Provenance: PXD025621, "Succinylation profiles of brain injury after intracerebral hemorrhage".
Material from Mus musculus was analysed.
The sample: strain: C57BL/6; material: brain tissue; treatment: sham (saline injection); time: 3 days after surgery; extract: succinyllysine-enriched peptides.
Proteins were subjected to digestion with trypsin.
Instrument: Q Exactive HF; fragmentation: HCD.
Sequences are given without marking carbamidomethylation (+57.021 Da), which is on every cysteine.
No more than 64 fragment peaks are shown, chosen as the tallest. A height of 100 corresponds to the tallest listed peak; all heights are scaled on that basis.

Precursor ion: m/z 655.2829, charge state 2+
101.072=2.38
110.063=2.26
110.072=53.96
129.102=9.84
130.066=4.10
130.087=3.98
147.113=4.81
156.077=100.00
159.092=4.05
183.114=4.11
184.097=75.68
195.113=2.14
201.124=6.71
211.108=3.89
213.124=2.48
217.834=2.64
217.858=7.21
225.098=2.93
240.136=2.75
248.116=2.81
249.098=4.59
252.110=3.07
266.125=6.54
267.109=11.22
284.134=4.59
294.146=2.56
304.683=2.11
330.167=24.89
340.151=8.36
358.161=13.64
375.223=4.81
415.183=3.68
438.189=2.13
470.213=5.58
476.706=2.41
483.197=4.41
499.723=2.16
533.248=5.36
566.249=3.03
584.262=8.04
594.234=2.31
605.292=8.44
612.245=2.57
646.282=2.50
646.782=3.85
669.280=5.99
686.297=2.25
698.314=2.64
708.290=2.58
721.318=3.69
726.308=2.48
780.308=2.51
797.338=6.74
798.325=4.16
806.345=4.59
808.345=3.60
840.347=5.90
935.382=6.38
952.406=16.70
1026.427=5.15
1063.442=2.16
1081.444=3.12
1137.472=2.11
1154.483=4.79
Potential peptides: {"K(+100.02)EGSSHNWQH": "90%"}
PTMs: succinylation on K1 | Elemental formula: C55H76N18O20 | Monoisotopic mass: 1308.5483 Da | Share of listed intensity explained: 63% | Bond coverage: 9 of 9 | Source protein: Aspartate aminotransferase, mitochondrial (Got2, P05202) | Cleavage: one end was not made by the enzyme | Residues the ladder does not order: none
Labelled peaks:
  156.077 y(1)
  110.072 imm H
  330.167 a(2)
  952.406 y(8)
  358.161 b(2)
  267.109 y(2)-NH3
  340.151 b(2)-H2O
  584.262 y(4)
  201.124 a(1)
  266.125 y(2)-H2O
  935.382 y(8)-NH3
  840.347 b(7)
  470.213 y(3)
  1026.427 b(8)
  1154.483 b(9)
  284.134 y(2)
  159.092 imm W
  646.782 p-H2O^2+i
  721.318 y(5)
  415.183 b(3)
  808.345 y(6)
  1081.444 y(9)
  252.110 HN internal
  566.249 y(4)-H2O
  225.098 SH internal
  698.314 a(6)
  708.290 b(6)-H2O
  646.282 p-H2O^2
  726.308 b(6)
  476.706 y(8)^2
  101.072 imm Q
  1063.442 y(9)-H2O
  438.189 HNW internal
  1137.472 b(9)-NH3